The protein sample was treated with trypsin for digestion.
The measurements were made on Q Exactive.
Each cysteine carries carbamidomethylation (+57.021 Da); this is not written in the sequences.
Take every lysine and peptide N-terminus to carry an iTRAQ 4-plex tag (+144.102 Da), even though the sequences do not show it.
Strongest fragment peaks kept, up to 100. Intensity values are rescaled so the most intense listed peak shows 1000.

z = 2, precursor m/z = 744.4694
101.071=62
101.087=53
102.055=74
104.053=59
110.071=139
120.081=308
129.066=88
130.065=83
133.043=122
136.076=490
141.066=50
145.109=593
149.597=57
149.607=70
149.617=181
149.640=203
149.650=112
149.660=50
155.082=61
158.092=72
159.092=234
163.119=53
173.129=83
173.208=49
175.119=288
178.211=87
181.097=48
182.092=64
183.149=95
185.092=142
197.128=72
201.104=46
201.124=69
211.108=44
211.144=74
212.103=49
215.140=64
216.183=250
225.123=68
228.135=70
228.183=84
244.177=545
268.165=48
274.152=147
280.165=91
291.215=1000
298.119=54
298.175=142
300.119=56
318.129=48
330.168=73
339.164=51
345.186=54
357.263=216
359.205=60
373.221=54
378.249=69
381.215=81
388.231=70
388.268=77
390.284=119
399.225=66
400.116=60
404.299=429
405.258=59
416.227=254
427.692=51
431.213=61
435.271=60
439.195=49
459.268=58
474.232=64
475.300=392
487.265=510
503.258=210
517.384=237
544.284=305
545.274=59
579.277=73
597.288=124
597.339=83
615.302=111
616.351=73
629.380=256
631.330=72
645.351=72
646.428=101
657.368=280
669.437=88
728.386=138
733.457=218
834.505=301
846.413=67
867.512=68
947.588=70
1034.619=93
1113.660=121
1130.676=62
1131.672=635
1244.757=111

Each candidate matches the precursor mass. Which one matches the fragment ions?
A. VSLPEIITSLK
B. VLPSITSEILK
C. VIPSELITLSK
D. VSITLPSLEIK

Answer: B
b and y ions matched: 5 for A, 12 for B, 8 for C and 6 for D.

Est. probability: 0.99
Ion assignments: 102.055 [immonium E] | 145.109 [intact tag] | 216.183 [a1] | 244.177 [b1] | 280.165 [internal LPS-H2O] | 291.215 [y1] | 298.175 [internal LPS] | 300.119 [internal TSE-H2O] | 318.129 [internal TSE] | 330.168 [internal SEI] | 357.263 [b2] | 399.225 [internal PSIT] | 404.299 [y2] | 431.213 [internal ITSE] | 517.384 [y3] | 615.302 [internal PSITSE] | 646.428 [y4] | 733.457 [y5] | 834.505 [y6] | 947.588 [y7] | 1034.619 [y8] | 1113.660 [y9-H2O] | 1131.672 [y9] | 1244.757 [y10]